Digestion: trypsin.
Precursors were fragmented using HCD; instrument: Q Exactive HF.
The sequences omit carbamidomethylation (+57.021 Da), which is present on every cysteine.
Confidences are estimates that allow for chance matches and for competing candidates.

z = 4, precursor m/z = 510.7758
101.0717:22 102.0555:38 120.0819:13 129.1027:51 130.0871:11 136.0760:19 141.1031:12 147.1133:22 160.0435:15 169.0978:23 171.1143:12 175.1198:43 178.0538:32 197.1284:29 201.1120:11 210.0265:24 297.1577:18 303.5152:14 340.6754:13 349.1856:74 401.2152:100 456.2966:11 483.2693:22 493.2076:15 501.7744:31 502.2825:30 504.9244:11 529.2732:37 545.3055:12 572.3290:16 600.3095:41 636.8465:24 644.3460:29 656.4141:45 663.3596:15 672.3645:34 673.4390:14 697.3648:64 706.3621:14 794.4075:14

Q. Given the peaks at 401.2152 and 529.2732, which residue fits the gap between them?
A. Difference 128.0580, in line with glutamine (Q) (residue mass 128.0586).

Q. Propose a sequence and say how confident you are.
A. {"RVSLSIKETEEAPAQPER": "99%"}

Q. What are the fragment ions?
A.
mz,ion
175.1198,y(1)
401.2152,y(3)
201.1120,y(3)^2
529.2732,y(4)
600.3095,y(5)
697.3648,y(6)
349.1856,y(6)^2
456.2966,b(4)
656.4141,b(6)
572.3290,b(10)^2
636.8465,b(11)^2
672.3645,b(12)^2
340.6754,y(6)-NH3^2
663.3596,b(12)-H2O^2
141.1031,AP-CO internal
169.0978,AP internal
297.1577,PAQ internal
101.0717,Q immonium
102.0555,E immonium

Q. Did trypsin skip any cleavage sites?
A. Yes; the enzyme missed 2, after R1 and K7.

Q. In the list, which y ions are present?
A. y1, y3, y4, y5 and y6.